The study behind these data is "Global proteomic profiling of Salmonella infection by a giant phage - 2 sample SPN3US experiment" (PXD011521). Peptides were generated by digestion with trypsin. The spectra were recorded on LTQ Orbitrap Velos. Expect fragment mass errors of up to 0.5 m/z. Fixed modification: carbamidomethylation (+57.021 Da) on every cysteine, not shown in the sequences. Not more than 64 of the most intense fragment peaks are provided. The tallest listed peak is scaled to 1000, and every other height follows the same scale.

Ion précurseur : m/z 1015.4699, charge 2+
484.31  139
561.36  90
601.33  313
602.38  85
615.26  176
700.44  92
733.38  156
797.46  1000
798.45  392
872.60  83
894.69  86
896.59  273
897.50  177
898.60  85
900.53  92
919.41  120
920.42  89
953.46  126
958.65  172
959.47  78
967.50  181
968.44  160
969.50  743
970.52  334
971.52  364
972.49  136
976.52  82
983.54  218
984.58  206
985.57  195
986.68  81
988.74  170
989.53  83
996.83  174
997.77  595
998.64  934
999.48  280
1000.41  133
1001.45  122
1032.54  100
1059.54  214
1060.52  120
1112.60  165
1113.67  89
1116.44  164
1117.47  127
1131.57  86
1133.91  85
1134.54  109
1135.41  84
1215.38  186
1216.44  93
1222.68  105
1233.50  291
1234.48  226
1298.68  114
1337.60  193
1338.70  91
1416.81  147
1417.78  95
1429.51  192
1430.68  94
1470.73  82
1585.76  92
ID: SFDEDVDYYVPVPEVEK
How sure: probable
Modifications: none | Explained intensity: 35% | Cleavages seen: 7 of 16 | Measured neutral mass: 2028.925 Da | Stretches of unproven order: S1-V6, P13-K17
Assigned peaks: 601.33 (y5) | 602.38 (y5 isotope) | 700.44 (y6) | 797.46 (y7) | 798.45 (y7 isotope) | 896.59 (y8) | 897.50 (y8 isotope) | 1059.54 (y9) | 1060.52 (y9 isotope) | 1116.44 (b9-H2O) | 1117.47 (b9-H2O isotope) | 1134.54 (b9) | 1135.41 (b9 isotope) | 1222.68 (y10) | 1233.50 (b10) | 1234.48 (b10 isotope) | 1337.60 (y11) | 1338.70 (y11 isotope) | 1429.51 (b12) | 1430.68 (b12 isotope)